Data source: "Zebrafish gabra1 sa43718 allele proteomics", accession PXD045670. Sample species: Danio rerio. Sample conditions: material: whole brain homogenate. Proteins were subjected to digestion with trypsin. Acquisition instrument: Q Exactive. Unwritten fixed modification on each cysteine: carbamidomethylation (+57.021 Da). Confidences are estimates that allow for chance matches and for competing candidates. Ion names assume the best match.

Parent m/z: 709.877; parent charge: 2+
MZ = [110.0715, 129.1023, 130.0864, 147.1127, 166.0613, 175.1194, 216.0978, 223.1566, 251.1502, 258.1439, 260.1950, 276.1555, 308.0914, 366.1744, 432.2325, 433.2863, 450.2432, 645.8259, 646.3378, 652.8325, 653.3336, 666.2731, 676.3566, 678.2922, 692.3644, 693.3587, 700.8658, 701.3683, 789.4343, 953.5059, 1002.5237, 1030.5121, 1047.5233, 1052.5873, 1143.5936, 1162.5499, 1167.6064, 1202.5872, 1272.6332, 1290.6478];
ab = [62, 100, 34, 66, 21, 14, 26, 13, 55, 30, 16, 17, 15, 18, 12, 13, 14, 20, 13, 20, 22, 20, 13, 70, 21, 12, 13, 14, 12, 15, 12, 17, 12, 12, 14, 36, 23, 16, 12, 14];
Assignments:
- y1, 147.1127
- y2, 276.1555
- y6, 676.3566
- y7, 789.4343
- y9, 1047.5233
- y10, 1162.5499
- y11, 1290.6478
- y11^2, 645.8259
- b9, 1030.5121
- b10, 1143.5936
- b11, 1272.6332
- y1-H2O, 129.1023
- y1-NH3, 130.0864
- y2-H2O, 258.1439
- parent-H2O^2, 700.8658
- parent-NH3^2, 701.3683
First choice: KKDEELSEALEK (prob. 0.90)
PTMs: none; Elemental formula: C60H103N15O24; Explained intensity: 44%; Bond coverage: 8 of 11; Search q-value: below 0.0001; Measured neutral mass: 1417.739 Da; Order not fixed by the main ion series: S7-A9